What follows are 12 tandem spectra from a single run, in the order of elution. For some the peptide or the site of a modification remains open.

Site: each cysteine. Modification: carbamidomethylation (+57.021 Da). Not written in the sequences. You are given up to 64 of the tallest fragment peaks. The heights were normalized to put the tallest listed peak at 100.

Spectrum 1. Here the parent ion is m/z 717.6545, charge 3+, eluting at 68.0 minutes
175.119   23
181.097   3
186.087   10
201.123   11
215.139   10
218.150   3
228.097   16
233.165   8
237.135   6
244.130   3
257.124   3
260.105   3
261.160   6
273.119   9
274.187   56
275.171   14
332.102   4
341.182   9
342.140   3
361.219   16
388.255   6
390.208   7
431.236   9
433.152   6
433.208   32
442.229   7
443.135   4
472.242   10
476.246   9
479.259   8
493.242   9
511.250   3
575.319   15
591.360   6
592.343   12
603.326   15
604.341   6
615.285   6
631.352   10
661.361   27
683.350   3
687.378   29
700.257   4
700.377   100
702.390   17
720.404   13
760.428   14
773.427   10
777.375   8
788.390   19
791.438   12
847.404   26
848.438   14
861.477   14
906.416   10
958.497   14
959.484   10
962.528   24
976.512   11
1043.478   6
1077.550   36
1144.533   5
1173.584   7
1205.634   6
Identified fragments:
175.12 y1
273.12 b3
274.19 y2
361.22 y3
433.15 b4
476.25 y4
575.32 y5
777.38 y7
906.42 y8
1043.48 y9
1144.53 y10
Best candidate: SGQCVQAFETHESDVN(deam)SVR, probability 99%
Bond coverage: 11 of 18
From protein: Guanine nucleotide-binding protein subunit beta-5 (Gnb5, P62881)
Neutral mass: 2149.942 Da
Residues the ladder does not order: S1-Q3, V5-E9, S13-D14

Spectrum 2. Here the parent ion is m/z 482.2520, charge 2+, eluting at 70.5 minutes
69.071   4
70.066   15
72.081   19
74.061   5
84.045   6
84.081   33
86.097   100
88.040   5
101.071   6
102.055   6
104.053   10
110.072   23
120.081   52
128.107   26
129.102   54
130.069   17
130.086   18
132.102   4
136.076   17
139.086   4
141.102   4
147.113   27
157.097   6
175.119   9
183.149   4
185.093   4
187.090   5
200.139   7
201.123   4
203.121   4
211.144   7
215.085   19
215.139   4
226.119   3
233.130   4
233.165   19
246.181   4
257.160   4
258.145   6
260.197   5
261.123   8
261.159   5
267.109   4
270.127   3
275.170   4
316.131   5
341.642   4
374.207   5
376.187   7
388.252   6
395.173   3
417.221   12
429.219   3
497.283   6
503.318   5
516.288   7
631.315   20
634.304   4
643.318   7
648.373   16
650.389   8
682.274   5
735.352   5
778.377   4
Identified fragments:
70.07 imm P
74.06 imm T
84.05 imm Q-NH3
84.08 imm K-NH3
86.10 imm L/I
101.07 imm Q
104.05 imm M
129.10 y1-H2O
130.07 a1
130.09 y1-NH3
136.08 imm Y
147.11 y1
187.09 a2
215.09 b2
257.16 y2-H2O
258.15 y2-NH3
275.17 y2
316.13 b3
374.21 internal-PYL
388.25 y3
395.17 b4-H2O
648.37 y5
Best candidate: (+26)-MGTPYLQK, probability 85%
Bond coverage: 5 of 7
From protein: Dynamin-1 (Dnm1, P39053)
Neutral mass: 962.489 Da
Residues the ladder does not order: M1-G2, P4-Y5

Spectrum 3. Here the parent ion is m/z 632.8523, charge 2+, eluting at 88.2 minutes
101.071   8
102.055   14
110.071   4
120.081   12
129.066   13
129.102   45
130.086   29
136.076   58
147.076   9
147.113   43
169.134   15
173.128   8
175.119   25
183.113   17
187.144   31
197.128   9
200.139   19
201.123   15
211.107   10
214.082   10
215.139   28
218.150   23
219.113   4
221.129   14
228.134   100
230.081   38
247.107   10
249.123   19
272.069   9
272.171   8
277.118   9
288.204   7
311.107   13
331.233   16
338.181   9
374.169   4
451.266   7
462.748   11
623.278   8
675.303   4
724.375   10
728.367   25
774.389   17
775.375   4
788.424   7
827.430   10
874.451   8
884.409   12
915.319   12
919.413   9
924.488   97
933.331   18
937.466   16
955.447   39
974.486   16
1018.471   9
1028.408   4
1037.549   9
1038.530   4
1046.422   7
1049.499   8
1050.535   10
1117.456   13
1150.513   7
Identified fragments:
101.07 imm Q
175.12 y1
200.14 a2
211.11 b2-NH3
228.13 b2
272.17 y2
462.75 y8 2+
728.37 y6
827.43 y7
924.49 y8
Best candidate: LNIPVN(deam)QVNPR, probability 50%; else LNIPVNQ(deam)VNPR, probability 35%; else LNIPVNQVN(deam)PR, probability 10%
The doubt is over which residue is modified.
From protein: Sodium/potassium-transporting ATPase subunit alpha-1 (Atp1a1, Q8VDN2)
Neutral mass: 1263.690 Da

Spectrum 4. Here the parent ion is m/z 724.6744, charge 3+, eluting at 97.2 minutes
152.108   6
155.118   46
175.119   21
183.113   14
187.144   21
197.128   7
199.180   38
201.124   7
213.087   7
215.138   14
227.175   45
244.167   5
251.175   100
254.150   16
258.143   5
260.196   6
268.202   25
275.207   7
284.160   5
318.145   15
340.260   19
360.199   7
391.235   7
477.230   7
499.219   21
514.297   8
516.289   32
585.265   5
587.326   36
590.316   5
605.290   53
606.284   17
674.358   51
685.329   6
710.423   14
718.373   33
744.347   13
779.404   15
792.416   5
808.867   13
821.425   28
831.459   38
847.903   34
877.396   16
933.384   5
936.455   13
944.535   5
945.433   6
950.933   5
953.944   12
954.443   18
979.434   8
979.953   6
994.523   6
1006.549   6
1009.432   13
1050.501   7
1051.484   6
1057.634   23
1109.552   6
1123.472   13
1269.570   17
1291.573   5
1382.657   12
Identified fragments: no assignments
Best candidate: unknown
Neutral mass: 2171.001 Da

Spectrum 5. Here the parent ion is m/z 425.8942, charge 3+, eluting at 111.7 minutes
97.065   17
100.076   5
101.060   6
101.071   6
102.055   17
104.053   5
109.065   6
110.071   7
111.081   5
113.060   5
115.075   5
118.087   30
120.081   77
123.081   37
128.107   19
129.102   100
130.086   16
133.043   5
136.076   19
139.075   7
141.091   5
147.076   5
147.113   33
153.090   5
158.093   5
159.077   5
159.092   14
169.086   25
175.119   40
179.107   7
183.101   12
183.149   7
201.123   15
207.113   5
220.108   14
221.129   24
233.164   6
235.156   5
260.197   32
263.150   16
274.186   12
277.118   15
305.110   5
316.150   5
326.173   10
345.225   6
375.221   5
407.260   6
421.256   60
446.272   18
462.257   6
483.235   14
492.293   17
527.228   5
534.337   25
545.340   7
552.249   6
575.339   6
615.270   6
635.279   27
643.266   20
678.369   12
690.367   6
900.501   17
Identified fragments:
110.07 imm H
120.08 imm F
133.04 imm C(cam)
136.08 imm Y
158.09 y1-NH3
175.12 y1
235.16 a2
263.15 b2
274.19 y2
421.26 y3
483.24 b4
534.34 y4
615.27 a5
643.27 b5
Best candidate: (+26)-VHYGCVIFVR, probability 85%
Bond coverage: 7 of 9
Neutral mass: 1274.661 Da
Residues the ladder does not order: V1-H2, Y3-G4

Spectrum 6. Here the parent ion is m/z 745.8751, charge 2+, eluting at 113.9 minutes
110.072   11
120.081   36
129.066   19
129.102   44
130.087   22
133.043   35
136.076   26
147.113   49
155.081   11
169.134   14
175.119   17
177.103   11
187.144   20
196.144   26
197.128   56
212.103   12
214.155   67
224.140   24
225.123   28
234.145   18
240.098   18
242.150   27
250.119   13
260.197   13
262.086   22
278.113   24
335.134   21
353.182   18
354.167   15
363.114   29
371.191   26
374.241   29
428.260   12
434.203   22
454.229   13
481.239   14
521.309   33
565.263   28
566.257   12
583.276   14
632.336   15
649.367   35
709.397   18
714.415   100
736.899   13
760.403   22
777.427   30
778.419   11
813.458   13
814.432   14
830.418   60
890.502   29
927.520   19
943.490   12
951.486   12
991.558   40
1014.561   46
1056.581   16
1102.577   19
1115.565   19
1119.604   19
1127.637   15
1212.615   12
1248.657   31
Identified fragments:
133.04 imm C(cam)
175.12 y1
363.11 b3
714.42 y6
927.52 y8
1014.56 y9
1127.64 y10
Best candidate: MACLSNVPIESLR selected as M+1, probability 65%
Neutral mass: 1489.736 Da (M+1 peak)

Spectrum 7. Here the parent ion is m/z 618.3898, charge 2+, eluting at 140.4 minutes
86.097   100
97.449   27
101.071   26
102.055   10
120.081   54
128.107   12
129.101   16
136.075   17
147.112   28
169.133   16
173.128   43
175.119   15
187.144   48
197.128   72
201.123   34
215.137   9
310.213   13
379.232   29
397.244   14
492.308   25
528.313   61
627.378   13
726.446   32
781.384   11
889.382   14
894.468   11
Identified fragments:
86.10 imm L/I
129.10 y1-H2O
147.11 y1
169.13 a2
173.13 internal-LS-CO
197.13 b2
201.12 internal-LS
310.21 b3
379.23 b4-H2O
397.24 b4
528.31 y6
627.38 y7
726.45 y8
Best candidate: (+26)-LGLSLVVPGGGIK, probability 90%
Bond coverage: 7 of 12
From protein: Gamma-soluble NSF attachment protein (Napg, Q9CWZ7)
Neutral mass: 1234.765 Da
Residues the ladder does not order: L1-G2, P8-I12

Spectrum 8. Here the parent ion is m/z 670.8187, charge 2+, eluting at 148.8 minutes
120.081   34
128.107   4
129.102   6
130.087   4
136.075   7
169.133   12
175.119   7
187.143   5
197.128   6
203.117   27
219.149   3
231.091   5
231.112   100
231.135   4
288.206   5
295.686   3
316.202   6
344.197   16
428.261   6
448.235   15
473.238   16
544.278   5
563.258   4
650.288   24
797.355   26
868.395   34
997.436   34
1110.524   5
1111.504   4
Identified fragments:
120.08 imm F
175.12 y1
203.12 a2
231.11 b2
288.21 y2
316.20 a3
344.20 b3
448.24 y3
473.24 b4
544.28 b5
563.26 y4
650.29 y5
797.36 y6
868.40 y7
997.44 y8
1110.52 y9
Best candidate: (+26)-FGIEAFSDCLR, probability 90%
Bond coverage: 9 of 10
From protein: D-beta-hydroxybutyrate dehydrogenase, mitochondrial (Bdh1, Q80XN0)
Neutral mass: 1339.623 Da
Residues the ladder does not order: F1-G2

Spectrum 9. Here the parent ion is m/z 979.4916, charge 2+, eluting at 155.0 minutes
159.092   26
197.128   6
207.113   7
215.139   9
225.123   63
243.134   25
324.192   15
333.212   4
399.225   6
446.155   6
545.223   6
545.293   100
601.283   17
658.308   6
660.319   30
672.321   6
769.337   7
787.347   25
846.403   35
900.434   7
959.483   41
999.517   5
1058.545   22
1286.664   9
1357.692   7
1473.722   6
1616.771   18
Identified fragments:
159.09 imm W
215.14 a2
225.12 b2-H2O
243.13 b2
324.19 b3-H2O
333.21 y3
399.23 b4
545.29 y5
601.28 b6
660.32 y6
672.32 b7
769.34 b8-H2O
787.35 b8
846.40 y7
900.43 b9
959.48 y8
1058.55 y9
1286.66 y11
1357.69 y12
1616.77 y15
Best candidate: (ac)-ISVGSDADLVIWDPDSVK, probability 90%
Bond coverage: 12 of 17
From protein: Dihydropyrimidinase-related protein 2 (Dpysl2, O08553)
Neutral mass: 1956.969 Da
Residues the ladder does not order: I1-S2, S5-D6, P14-D15, S16-K18

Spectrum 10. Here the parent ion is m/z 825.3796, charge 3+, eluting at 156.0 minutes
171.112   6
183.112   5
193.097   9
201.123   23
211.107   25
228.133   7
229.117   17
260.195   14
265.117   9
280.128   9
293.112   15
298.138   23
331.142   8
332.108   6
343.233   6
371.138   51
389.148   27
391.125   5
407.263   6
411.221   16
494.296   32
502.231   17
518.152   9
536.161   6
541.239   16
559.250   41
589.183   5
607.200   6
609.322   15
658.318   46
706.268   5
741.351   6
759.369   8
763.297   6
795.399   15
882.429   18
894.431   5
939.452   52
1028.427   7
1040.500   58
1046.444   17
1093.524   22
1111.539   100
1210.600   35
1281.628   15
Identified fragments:
171.11 internal-LG
201.12 a2
211.11 b2-H2O
229.12 b2
260.20 y2
331.14 internal-CLG
332.11 internal-TDD
371.14 b3-H2O
389.15 b3
391.13 internal-DGM(ox)A
407.26 y3
494.30 y4
502.23 b4
541.24 b5-H2O
559.25 b5
609.32 y5
658.32 b6
741.35 b7-H2O
759.37 b7
795.40 y6
882.43 y7
939.45 y8
1028.43 b10-H2O
1040.50 y9
1046.44 b10
1093.52 y10-H2O
1111.54 y10
1210.60 y11
1281.63 y12
Best candidate: (ac)-VSCLGVTDDGM(ox)AVATGSWDSFLK, probability 90%
Bond coverage: 18 of 22
Neutral mass: 2473.117 Da
Residues the ladder does not order: V1-S2, D8-G10, L22-K23

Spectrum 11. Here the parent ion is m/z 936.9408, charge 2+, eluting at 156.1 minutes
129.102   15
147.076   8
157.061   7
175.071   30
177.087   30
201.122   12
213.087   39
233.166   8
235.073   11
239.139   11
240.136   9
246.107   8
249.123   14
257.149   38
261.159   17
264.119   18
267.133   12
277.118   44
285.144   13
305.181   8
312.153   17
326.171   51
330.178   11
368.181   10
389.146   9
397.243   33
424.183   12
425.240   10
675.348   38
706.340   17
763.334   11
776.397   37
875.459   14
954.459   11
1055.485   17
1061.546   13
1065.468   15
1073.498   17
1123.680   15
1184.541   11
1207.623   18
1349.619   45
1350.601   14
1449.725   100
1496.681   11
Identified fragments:
177.09 y2
246.11 y3-H2O
257.15 a2
264.12 y3
267.13 b2-H2O
285.14 b2
368.18 b3-H2O
424.18 internal-FEF
954.46 y9-H2O
1055.49 b9-H2O
1073.50 b9
1349.62 b11
1496.68 b12
Best candidate: (ac)-ELTEEKETAFEFLSSA, probability 35%
Neutral mass: 1871.867 Da

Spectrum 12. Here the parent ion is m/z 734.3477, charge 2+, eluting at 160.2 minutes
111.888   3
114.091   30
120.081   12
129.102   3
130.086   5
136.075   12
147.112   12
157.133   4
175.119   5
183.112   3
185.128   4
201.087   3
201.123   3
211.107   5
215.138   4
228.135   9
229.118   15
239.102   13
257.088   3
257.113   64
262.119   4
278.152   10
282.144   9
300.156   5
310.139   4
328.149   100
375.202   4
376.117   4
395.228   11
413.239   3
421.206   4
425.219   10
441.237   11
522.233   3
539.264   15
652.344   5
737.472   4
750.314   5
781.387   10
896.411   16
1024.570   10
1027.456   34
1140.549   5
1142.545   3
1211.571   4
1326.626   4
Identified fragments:
114.09 a1
120.08 imm F
129.10 y1-H2O
130.09 y1-NH3
147.11 y1
157.13 internal-AL-CO
185.13 internal-AL
228.14 internal-IN
229.12 a2
239.10 b2-H2O
257.11 b2
262.12 internal-NF
278.15 y2
300.16 a3
310.14 b3-H2O
328.15 b3
375.20 internal-INF
376.12 internal-MDE
413.24 a4
425.22 y3
441.24 b4
522.23 y4-NH3
539.26 y4
652.34 y5
781.39 y6
896.41 y7
1027.46 y8
1140.55 y9
1211.57 y10
1326.63 y11
Best candidate: (ac)-VDALMDEINFMK, probability 85%
Bond coverage: 11 of 11
Neutral mass: 1466.681 Da
Residues the ladder does not order: none

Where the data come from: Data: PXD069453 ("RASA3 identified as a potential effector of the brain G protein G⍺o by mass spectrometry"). The sample was sourced from Mus musculus. Recorded for this sample: material: whole brain lysate immunoprecipitate; treatment: anti-Gαo IP, GDP; dose: 100 µM nucleotide; extract: gel plug in-gel tryptic digest. Peptides were generated by digestion with trypsin. Instrument: Q Exactive Plus.